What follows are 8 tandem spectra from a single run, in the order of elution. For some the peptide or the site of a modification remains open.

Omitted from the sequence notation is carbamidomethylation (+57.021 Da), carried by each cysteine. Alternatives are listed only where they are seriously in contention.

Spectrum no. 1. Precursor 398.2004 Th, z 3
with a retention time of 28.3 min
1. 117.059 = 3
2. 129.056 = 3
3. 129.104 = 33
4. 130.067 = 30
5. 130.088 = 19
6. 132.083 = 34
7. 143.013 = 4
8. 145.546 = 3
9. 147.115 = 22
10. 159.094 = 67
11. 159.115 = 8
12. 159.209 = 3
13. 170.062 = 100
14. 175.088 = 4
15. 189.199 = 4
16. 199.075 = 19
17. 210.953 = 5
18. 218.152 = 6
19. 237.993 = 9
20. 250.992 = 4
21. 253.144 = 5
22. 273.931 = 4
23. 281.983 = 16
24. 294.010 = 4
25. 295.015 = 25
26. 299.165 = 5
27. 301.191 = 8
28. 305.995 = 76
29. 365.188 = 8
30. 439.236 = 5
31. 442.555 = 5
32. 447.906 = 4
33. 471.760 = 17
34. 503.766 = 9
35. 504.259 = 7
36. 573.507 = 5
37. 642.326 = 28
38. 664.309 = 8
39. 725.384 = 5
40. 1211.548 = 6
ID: WSVRPSDM(ox)AK
How sure: fairly confident
Modifications: oxidation on M8; Protein's organism: Homo sapiens
Annotated peaks:
159.094,imm(W)
129.104,y1-H2O
147.115,y1
130.088,y1-NH3
664.309,y6
365.188,y3
218.152,y2

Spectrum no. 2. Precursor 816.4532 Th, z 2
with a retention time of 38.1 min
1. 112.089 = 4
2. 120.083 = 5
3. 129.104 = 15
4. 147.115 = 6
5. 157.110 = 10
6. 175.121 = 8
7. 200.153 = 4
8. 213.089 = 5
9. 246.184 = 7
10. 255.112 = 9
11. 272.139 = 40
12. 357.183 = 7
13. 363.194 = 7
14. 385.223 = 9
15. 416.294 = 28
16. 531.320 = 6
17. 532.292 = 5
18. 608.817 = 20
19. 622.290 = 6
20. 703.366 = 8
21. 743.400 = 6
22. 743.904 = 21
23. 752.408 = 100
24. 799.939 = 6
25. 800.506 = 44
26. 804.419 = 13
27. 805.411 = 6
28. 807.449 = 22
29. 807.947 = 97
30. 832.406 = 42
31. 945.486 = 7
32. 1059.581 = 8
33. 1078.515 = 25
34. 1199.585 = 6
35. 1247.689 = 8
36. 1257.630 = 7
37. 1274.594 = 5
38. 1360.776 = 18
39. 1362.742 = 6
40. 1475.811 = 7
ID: RDIFGNEIRDGLVK
How sure: confident
Modifications: none; Protein's organism: Homo sapiens
Annotated peaks:
807.947,prec-NH3++
800.506,y7
832.406,b7
272.139,b2
416.294,y4
807.449,prec-H2O++
608.817,b10++
1360.776,y12
129.104,y1-H2O
255.112,b2-NH3
385.223,b3
1247.689,y11
703.366,b6
1475.811,y13
357.183,internal NEI
945.486,b8
246.184,y2
531.320,y5
1199.585,b10-NH3
743.400,b13++
147.115,y1
532.292,b4
120.083,imm(F)
112.089,imm(R-NH3)

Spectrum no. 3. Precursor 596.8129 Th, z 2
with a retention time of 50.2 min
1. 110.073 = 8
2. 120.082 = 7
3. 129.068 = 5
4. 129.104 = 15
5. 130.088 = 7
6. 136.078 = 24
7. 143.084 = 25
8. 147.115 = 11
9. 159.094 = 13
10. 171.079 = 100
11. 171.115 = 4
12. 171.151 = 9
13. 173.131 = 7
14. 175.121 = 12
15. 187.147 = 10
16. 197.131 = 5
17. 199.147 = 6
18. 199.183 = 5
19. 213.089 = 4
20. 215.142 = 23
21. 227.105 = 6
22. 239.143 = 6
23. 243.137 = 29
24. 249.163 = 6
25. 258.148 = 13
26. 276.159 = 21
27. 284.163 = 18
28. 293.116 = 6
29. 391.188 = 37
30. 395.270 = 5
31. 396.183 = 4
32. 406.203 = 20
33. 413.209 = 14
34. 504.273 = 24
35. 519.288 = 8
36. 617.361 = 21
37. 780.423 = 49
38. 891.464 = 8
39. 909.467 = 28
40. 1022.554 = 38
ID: (ac)-QLEYLIDEK
How sure: confident
Modifications: acetylation on the N-terminus; Protein's organism: Homo sapiens
Annotated peaks:
171.079,b1
780.423,y6
1022.554,y8
391.188,y3
243.137,internal LE
909.467,y7
143.084,a1
136.078,imm(Y)
504.273,y4
215.142,internal LE-CO
276.159,y2
617.361,y5
406.203,internal LEY
284.163,b2
129.104,y1-H2O
413.209,b3
258.148,y2-H2O
147.115,y1
891.464,y7-H2O
519.288,internal LEYL
130.088,y1-NH3
293.116,internal EY
396.183,b3-NH3

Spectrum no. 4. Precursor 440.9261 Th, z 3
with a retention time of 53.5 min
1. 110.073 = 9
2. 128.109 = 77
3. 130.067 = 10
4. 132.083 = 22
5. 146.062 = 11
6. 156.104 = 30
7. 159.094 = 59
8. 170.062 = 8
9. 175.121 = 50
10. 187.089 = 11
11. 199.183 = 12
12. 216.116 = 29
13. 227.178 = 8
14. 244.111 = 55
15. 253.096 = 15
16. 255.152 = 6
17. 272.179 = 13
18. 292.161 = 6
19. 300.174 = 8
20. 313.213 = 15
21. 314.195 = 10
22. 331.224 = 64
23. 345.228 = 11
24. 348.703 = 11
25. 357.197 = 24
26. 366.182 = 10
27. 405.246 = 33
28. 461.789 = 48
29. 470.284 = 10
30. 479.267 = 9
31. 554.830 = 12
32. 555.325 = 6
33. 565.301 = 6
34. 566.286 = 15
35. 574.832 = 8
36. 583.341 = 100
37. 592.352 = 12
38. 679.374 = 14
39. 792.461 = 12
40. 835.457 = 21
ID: (ac)-LGWILIHDRR
How sure: confident
Modifications: acetylation on the N-terminus; Protein's organism: Homo sapiens
Annotated peaks:
583.341,y9++
128.109,a1
331.224,y2
159.094,imm(W)
244.111,internal GW
175.121,y1
461.789,y7++
405.246,y6++
156.104,b1
216.116,internal GW-CO
357.197,internal GWI
253.096,internal HD
566.286,y4-NH3
313.213,y2-H2O
679.374,y5-NH3
272.179,internal WI-CO
199.183,internal IL-CO
554.830,y8++
792.461,y6-NH3
348.703,y5++
314.195,y2-NH3
470.284,internal GWIL
366.182,internal IHD
479.267,internal LIHD
110.073,imm(H)
574.832,y9-NH3++
227.178,internal IL
300.174,internal WI
565.301,y4-H2O
292.161,y4++

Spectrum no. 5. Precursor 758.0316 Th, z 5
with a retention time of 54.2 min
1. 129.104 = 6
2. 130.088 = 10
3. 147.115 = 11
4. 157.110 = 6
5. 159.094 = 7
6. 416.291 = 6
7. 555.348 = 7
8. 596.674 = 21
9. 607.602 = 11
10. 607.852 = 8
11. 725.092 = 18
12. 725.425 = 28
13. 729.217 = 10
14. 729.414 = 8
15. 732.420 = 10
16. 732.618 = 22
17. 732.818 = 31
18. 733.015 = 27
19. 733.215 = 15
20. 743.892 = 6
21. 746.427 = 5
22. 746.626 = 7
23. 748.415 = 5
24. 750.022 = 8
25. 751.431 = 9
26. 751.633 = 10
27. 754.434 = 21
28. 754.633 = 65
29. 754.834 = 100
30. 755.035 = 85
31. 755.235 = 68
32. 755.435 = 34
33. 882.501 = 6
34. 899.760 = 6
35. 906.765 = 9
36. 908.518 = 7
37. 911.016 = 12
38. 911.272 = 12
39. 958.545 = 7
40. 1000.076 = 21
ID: RWLVPGWRLGWILIHDRRDIFGNEIRDGLVK
How sure: tentative
Annotated peaks:
754.834,prec-NH3^5 13C
755.035,prec-NH3^5 13C2
755.235,prec-NH3^5 13C3
754.633,prec-NH3^5
1000.076,b16++
596.674,y15+++
754.434,prec-H2O^5
147.115,y1
130.088,y1-NH3
555.348,b4
159.094,imm(W)
129.104,y1-H2O
416.291,y4

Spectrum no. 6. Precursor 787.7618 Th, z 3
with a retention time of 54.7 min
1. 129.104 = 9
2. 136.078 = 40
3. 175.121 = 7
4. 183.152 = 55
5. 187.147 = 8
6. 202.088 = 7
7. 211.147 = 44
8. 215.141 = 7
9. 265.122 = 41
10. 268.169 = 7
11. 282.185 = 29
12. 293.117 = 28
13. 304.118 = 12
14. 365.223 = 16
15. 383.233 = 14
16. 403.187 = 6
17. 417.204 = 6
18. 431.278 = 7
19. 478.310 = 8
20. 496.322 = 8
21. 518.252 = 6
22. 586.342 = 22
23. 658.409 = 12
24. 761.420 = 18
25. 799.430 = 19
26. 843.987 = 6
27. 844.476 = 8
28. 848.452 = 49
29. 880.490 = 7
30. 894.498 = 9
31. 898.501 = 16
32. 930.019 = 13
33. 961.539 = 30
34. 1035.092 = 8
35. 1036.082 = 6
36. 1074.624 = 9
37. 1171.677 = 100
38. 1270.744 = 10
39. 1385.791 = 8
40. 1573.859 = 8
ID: YEPLATLSTDVPILSCGGLAKR
How sure: confident
Modifications: only the fixed ones; Protein's organism: Homo sapiens
Annotated peaks:
1171.677,y11
183.152,internal PL-CO
848.452,y8
211.147,internal PL
265.122,a2
136.078,imm(Y)
961.539,y9
282.185,internal PLA
293.117,b2
586.342,y11++
761.420,y7
383.233,internal PLAT
930.019,y18++
304.118,internal STD
1270.744,y12
894.498,y17++
1074.624,y10
1035.092,y20++
187.147,internal TL-CO
1573.859,y15
496.322,internal PLATL
215.141,internal TL
175.121,y1
417.204,internal LSTD
403.187,internal STDV

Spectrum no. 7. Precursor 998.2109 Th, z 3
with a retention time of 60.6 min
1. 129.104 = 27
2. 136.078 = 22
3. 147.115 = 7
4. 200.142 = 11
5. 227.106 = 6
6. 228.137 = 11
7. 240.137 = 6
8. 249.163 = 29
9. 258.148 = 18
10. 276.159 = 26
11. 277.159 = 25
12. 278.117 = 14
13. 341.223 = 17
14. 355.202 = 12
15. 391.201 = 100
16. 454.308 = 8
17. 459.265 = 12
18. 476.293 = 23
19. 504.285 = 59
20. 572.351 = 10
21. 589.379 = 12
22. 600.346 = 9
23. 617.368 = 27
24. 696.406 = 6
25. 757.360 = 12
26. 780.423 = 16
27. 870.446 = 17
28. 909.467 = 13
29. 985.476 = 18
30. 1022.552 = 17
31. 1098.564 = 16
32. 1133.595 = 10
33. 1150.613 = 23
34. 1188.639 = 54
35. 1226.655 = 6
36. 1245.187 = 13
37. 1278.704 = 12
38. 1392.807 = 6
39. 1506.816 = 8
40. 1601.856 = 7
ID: LYNLLPEKSWEIDLKQLEYLIDEK
How sure: confident
Modifications: none; Protein's organism: Homo sapiens
Annotated peaks:
391.201,b3
504.285,b4
1188.639,b19++
249.163,a2
129.104,y1-H2O
617.368,b5
276.159,y2
277.159,b2
476.293,a4
1150.613,y9
136.078,imm(Y)
258.148,y2-H2O
1022.552,y8
341.223,internal NLL
780.423,y6
278.117,internal YN
1245.187,b20++
909.467,y7
355.202,internal PEK
757.360,internal PEKSWE
589.379,a5
1278.704,y10
200.142,internal NL-CO
228.137,internal NL
1133.595,y9-NH3
600.346,b5-NH3
1506.816,y12
147.115,y1
1601.856,b13
227.106,internal PE
696.406,y11++
1226.655,b10-H2O

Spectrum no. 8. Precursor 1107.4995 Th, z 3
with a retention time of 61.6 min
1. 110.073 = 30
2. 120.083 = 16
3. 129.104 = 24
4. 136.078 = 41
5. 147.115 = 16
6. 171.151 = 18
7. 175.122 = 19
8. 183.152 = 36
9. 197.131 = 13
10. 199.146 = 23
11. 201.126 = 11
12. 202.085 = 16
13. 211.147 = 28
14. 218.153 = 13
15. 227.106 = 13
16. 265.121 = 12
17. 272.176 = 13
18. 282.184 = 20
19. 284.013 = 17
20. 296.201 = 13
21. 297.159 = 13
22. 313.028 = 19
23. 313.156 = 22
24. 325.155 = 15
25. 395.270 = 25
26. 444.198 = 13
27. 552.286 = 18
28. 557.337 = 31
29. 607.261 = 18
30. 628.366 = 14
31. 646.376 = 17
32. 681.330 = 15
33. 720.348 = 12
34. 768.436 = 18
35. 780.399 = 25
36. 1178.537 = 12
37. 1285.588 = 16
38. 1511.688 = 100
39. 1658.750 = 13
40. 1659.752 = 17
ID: PSGAMYLMVGIEM(ox)EHFPEFENDVEFTER
How sure: tentative
Could also be: PSGAMYLM(ox)VGIEMEHFPEFENDVEFTER (tentative)
Protein's organism: Homo sapiens
Annotated peaks for the leading candidate:
1511.688,y12
136.078,imm(Y)
110.073,imm(H)
780.399,y6
313.156,b4
175.122,y1
607.261,b6
552.286,y4
1659.752,y13 13C
1285.588,y10
120.083,imm(F)
681.330,y5
227.106,internal PE
1658.750,y13
444.198,b5
720.348,b7

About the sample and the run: The analysed material came from Homo sapiens. Proteins were digested with trypsin. Fragmentation type: HCD.